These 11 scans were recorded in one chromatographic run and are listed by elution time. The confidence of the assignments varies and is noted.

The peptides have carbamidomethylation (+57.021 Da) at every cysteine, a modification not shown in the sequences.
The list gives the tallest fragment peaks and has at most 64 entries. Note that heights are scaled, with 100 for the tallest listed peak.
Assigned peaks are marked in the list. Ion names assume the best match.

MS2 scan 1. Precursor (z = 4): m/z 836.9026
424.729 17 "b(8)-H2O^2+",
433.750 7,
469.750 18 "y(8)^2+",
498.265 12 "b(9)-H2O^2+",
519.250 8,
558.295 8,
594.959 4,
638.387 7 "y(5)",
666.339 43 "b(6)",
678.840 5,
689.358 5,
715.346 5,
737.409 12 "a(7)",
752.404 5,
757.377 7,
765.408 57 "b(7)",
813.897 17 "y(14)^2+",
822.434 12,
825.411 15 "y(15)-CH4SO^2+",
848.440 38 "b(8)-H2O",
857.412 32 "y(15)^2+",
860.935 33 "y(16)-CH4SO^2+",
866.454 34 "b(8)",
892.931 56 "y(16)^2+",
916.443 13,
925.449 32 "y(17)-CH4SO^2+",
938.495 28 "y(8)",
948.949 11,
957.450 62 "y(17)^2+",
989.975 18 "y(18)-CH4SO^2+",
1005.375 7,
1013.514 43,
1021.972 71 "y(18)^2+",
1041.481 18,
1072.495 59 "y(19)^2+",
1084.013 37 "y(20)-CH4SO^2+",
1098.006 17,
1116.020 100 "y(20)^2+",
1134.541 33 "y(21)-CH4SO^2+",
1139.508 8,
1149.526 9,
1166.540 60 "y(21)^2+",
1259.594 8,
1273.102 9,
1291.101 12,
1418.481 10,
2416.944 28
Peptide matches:
  SRGFAFVTFTSTEEASNAM(ox)QLDGQDLHGRR [highly likely, 90%]
Cleavages seen: 13 of 29

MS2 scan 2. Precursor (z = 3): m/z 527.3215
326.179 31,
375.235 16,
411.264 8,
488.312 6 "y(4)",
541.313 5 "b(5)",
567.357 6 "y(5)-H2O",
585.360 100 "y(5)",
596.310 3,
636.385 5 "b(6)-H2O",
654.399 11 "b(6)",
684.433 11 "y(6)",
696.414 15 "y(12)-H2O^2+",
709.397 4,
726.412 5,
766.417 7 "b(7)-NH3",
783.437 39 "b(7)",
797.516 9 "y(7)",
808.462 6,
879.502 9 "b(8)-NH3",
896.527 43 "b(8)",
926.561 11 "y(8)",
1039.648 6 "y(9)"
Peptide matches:
  GLQNKIELVPIDLK [highly likely, 90%]
Cleavages seen: 6 of 13

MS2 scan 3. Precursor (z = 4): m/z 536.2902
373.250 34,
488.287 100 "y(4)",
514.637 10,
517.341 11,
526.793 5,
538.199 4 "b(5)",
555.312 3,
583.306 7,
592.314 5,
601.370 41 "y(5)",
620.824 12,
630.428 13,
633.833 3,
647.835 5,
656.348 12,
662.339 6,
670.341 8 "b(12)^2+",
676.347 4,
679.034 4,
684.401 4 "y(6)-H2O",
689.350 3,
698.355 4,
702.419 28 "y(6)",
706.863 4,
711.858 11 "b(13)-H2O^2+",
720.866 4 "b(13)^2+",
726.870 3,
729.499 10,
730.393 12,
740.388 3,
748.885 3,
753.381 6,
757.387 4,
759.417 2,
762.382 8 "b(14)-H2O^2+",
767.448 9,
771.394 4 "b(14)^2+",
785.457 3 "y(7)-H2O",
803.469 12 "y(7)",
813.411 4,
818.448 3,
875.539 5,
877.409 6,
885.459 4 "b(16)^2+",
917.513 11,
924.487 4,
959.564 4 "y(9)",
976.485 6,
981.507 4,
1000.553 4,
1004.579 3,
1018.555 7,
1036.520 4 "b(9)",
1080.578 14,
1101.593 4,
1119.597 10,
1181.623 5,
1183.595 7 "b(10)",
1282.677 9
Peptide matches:
  AGMYDEKKLFGVTTLDVVR [highly likely, 90%]
Cleavages seen: 8 of 18

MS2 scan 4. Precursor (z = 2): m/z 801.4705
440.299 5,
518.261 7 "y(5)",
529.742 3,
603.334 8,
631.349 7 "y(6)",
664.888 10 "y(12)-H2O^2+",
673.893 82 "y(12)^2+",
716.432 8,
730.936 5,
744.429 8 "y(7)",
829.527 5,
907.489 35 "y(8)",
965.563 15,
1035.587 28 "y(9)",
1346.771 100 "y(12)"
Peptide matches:
  AAIPTIKYLIENGAK [highly likely, 90%]
Cleavages seen: 6 of 14

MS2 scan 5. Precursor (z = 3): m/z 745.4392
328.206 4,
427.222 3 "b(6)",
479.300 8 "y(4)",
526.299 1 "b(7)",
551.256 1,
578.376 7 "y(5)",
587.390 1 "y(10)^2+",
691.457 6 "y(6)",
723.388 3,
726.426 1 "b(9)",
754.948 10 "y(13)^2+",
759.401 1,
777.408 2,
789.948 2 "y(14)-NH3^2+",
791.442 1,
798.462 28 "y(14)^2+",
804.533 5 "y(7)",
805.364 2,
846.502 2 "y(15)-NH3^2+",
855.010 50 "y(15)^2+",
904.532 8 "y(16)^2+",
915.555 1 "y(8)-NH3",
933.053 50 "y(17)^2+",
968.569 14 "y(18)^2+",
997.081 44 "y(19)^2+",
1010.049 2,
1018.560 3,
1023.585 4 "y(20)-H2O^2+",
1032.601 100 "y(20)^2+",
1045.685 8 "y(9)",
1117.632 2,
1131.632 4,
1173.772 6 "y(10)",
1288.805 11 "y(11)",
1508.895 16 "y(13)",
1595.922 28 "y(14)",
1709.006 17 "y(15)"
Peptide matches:
  AVAGAGVLSGYDKLQLIVFGKK [almost certain, 99%]
Cleavages seen: 15 of 21

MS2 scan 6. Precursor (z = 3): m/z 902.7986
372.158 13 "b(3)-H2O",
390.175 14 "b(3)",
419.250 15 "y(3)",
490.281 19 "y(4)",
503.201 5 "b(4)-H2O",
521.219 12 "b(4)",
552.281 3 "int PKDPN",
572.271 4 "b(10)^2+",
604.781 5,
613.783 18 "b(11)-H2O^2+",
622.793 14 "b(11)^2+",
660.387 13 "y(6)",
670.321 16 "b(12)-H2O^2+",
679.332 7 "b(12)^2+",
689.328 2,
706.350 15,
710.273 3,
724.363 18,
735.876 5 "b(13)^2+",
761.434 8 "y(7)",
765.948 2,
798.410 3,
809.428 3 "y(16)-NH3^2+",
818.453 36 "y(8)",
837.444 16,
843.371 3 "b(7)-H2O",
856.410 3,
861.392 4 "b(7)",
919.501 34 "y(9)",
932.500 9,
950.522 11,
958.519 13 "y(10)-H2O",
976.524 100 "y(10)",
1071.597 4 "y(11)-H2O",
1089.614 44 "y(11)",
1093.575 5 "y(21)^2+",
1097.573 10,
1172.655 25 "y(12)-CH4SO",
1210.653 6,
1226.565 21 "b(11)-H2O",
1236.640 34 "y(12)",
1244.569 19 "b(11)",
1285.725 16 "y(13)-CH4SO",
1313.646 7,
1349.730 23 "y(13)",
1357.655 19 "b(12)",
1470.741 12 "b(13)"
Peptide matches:
  EM(ox)LMPKDPNATIIM(ox)LGTGTGIAPFR [highly likely, 95%]
Cleavages seen: 15 of 24

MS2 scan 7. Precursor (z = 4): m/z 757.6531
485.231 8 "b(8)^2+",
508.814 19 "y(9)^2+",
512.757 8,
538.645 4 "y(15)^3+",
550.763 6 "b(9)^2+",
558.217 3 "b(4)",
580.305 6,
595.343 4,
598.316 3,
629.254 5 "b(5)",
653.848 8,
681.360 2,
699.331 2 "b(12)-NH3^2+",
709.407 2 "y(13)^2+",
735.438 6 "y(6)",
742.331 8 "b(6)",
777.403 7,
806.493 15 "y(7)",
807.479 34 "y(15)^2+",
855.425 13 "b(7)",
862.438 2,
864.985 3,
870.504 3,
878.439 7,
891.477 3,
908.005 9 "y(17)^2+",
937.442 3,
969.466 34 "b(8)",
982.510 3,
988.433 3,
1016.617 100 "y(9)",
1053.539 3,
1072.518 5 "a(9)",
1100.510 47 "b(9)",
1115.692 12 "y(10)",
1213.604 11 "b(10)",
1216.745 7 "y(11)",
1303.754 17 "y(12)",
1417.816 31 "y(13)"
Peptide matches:
  YCPHALINMISNPVNSTVPIAAEIFKK [almost certain, 99%]
Cleavages seen: 15 of 26

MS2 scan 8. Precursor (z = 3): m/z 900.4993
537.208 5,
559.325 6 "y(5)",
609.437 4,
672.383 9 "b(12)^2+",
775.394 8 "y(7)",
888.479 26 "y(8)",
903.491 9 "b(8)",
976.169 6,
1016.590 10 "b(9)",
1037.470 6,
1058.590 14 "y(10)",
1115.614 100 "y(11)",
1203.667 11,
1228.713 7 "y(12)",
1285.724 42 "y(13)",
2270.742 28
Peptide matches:
  TQFGKLDILVNNAGIGGIITDAEALR [highly likely, 90%]
Cleavages seen: 10 of 25

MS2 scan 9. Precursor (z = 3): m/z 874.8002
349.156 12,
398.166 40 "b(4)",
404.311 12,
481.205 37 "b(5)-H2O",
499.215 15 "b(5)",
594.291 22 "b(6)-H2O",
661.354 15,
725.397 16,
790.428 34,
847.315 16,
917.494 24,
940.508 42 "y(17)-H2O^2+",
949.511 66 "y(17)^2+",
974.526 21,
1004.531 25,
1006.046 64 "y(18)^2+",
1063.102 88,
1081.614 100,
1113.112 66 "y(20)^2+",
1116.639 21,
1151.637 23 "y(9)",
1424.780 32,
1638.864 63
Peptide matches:
  DPNATIIM(ox)LGTGTGIAPFRSFLWK [about even, 60%]
  another sequence or form [about even, 40%]

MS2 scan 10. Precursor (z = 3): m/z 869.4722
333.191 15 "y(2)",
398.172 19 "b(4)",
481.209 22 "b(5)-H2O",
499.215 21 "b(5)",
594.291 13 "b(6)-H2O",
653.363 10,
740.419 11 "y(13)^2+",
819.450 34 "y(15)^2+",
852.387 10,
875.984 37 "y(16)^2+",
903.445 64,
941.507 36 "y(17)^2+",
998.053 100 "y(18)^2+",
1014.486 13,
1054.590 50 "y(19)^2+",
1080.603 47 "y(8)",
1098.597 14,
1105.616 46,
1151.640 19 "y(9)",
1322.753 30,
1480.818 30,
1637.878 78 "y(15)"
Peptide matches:
  DPNATIIMLGTGTGIAPFRSFLWK [highly likely, 90%]
Cleavages seen: 10 of 23

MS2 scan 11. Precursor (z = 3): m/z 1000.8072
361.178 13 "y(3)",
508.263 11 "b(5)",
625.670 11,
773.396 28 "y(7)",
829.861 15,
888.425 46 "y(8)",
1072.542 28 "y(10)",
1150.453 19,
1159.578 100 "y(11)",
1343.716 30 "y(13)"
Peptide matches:
  GFGFVTM(ox)SDVDELNEAISALDGQNLEGR [highly likely, 90%]
Cleavages seen: 7 of 27

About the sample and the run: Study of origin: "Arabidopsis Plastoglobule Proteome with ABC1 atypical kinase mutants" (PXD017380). Species of origin: Arabidopsis thaliana. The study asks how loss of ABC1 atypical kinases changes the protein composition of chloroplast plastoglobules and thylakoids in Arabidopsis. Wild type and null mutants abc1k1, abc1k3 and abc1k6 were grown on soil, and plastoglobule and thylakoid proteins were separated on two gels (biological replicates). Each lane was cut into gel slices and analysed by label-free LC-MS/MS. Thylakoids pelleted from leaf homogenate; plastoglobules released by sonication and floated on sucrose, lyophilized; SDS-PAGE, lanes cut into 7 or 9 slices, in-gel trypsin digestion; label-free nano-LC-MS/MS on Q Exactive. The peptides result from digestion with trypsin. The mass spectrometer used for acquisition was Q Exactive.